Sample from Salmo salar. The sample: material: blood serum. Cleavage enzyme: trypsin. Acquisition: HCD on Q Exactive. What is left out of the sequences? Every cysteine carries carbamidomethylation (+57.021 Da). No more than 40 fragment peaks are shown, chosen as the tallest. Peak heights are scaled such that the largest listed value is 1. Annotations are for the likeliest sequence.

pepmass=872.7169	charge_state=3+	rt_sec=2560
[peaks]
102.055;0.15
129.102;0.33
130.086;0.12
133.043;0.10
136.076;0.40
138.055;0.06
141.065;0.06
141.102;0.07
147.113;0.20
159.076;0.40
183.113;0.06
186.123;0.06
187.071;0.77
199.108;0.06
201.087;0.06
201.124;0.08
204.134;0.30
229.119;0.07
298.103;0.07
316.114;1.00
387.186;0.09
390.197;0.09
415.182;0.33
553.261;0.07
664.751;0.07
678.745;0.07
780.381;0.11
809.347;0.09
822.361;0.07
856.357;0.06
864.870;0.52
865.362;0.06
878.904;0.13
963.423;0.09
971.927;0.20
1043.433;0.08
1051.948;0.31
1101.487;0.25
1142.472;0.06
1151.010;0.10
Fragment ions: -
Candidate sequences: no reliable match